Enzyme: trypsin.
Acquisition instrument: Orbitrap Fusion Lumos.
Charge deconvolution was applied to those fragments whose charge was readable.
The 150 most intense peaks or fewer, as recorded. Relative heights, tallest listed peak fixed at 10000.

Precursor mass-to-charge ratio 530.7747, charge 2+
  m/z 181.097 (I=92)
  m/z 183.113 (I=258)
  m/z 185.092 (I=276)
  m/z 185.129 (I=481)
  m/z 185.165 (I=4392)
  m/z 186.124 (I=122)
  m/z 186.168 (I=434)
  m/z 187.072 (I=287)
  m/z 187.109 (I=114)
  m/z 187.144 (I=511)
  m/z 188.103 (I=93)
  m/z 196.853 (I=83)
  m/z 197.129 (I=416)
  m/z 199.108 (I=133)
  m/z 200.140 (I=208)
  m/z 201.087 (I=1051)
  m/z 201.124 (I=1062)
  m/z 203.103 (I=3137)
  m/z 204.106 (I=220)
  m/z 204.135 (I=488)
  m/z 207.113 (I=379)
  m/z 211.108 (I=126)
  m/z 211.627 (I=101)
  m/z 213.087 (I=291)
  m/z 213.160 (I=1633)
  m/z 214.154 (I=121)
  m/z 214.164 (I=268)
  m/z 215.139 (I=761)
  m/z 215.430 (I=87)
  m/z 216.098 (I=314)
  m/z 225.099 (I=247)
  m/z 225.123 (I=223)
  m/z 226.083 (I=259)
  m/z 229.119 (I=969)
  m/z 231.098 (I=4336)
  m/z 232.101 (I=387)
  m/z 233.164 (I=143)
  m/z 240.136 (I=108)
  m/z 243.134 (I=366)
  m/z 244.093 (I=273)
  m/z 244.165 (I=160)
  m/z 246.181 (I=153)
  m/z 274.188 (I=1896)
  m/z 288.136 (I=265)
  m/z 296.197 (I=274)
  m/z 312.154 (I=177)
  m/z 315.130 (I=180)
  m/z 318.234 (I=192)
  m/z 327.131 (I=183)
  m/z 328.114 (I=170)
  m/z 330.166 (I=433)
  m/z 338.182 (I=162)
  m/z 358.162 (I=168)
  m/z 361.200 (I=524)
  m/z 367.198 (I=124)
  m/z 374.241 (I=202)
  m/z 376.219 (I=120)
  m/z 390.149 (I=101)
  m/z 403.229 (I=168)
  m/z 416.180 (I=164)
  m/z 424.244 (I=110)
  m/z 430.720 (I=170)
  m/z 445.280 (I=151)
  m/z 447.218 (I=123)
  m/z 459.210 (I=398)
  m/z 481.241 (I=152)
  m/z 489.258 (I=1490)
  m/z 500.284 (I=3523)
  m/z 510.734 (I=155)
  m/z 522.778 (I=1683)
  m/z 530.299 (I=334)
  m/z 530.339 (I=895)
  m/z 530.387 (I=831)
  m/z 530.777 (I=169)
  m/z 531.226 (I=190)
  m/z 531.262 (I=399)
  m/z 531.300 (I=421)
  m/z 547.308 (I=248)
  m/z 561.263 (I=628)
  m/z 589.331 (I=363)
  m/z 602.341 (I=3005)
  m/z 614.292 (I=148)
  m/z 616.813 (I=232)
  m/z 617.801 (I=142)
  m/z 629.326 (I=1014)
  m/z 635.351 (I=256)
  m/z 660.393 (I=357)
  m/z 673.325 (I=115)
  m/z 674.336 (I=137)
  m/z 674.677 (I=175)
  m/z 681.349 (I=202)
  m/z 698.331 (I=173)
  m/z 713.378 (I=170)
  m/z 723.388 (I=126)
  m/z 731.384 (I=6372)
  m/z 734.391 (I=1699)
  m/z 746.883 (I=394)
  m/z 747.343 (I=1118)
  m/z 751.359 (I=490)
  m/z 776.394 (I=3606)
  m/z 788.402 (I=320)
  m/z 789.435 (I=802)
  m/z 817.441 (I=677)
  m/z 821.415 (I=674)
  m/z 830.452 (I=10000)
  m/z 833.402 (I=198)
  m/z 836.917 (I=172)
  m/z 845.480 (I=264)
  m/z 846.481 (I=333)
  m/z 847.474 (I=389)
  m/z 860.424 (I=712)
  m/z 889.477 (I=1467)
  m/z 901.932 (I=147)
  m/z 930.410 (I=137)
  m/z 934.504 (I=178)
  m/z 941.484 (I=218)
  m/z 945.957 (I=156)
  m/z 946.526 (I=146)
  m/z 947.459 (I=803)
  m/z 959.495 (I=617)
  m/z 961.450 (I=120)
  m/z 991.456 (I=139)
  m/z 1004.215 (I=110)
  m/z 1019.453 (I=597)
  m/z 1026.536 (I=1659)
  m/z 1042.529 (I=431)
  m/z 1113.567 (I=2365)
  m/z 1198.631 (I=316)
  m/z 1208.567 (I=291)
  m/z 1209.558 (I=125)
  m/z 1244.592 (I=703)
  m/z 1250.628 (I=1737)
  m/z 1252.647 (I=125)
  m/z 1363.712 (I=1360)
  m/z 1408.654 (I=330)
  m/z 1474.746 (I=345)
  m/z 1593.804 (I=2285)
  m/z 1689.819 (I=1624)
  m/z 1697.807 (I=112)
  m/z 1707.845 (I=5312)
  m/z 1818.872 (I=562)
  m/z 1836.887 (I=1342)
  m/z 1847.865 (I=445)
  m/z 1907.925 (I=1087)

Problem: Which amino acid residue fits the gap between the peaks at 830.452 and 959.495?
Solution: Gap of 129.043 observed, consistent with residue mass 129.043 for glutamate (E).

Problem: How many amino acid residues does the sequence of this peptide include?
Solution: 8 residues in total.

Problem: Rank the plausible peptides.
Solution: TEVEIQWR (prob. 99%)

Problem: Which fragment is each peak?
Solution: 203.103 is a2, 204.106 is a2 iso1, 213.087 is b2-H2O, 231.098 is b2, 232.101 is b2 iso1, 312.154 is b3-H2O, 330.166 is b3, 358.162 is internal-EVE, 361.200 is y2, 459.210 is b4, 489.258 is y3, 530.777 is p++, 602.341 is y4, 713.378 is y5-H2O, 731.384 is y5, 830.452 is y6, 941.484 is y7-H2O, 959.495 is y7

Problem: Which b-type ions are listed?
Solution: b2, b3 and b4.

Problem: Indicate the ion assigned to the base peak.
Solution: m/z 830.452 = y6; the last 6 residues (VEIQWR), charge 1+.